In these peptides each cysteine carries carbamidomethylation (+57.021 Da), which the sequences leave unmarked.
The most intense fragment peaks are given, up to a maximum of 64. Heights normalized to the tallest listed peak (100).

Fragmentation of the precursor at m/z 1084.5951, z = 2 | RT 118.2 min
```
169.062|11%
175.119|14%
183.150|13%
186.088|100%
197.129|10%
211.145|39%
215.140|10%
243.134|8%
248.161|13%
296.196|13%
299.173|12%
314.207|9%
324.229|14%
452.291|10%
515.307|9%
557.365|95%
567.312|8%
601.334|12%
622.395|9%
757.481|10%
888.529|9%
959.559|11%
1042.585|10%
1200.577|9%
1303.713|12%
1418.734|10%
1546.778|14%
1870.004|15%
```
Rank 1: GQIPLLQDCLAAMSIPVLTK
Confidence: 0.99
Calculated monoisotopic mass: 2167.1745 Da
Mass error: +0.5 ppm
Share of listed intensity explained: 88%
Bond coverage: 10 of 19
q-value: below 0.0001
Measured neutral mass: 2167.176 Da
Order taken from the database: G1-Q2, P4-L6, C9-A11, S14-I15, P16-L18, T19-K20
Ions assigned:
b2: 186.088
y5: 557.365
int(IP): 211.145
y17: 1870.004
int(IPL): 324.229
y14: 1546.778
int(VLT-H2O): 296.196
y2: 248.161
int(IP-CO): 183.150
y12: 1303.713
b3: 299.173
y9: 959.559
b2-NH3: 169.062
int(LT): 215.140
int(QIPL): 452.291
y7: 757.481
y13: 1418.734
int(PV): 197.129
int(VLT): 314.207
b6: 622.395
y8: 888.529
int(PLLQD): 567.312

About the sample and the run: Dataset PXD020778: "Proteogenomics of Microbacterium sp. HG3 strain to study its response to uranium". The analysed material came from Microbacterium sp. The proteins were cleaved with trypsin. The instrument was Q Exactive HF.